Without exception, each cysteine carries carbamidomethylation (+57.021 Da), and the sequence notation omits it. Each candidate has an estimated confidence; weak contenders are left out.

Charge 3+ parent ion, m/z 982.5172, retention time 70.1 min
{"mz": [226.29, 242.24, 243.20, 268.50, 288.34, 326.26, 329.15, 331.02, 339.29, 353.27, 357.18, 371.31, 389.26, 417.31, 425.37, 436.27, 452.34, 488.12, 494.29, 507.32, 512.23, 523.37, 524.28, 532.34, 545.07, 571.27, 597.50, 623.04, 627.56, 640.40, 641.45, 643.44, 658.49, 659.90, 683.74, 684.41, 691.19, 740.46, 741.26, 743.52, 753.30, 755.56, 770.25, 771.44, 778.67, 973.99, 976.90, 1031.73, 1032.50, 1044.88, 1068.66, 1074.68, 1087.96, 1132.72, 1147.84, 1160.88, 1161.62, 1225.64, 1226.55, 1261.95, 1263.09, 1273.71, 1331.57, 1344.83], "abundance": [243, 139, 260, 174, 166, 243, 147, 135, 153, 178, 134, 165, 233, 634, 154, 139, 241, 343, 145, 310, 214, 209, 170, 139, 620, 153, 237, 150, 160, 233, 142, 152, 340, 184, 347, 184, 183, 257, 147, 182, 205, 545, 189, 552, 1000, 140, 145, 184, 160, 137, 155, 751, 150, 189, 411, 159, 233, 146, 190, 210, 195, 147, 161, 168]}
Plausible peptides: {"EILSQEALPAPLGAPQGGTAGDTQQQVLR": "90%"}
Formula: C126H209N37O44; Backbone bonds with an ion: 8 of 28; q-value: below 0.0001; Protein match: Kinesin light chain 3 (Klc3, Q91W40); Residues: 400-428; Species: Mus musculus; Measured neutral mass: 2944.530 Da
Ion assignments:
y2 288.34
y5 643.44
y8^2 494.29
y12 1273.71
y15^2 778.67
y21^2 1031.73
b2 243.20
b5 571.27
b4-H2O 425.37
b11-NH3 1132.72
y6 or b7 771.44
b23^2 or y22^2 1087.96
precursor-H2O^3 976.90

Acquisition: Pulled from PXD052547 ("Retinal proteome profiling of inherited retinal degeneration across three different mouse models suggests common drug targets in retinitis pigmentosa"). The sample was taken from Mus musculus. Experimental condition: material: retina; genotype: RhoP23H/WT heterozygous; health: retinitis pigmentosa model (autosomal dominant). The enzyme used for digestion was trypsin. The fragmentation method was HCD, and the measurements were made on Orbitrap Fusion Lumos. Fragment m/z values are accurate only to about 0.5.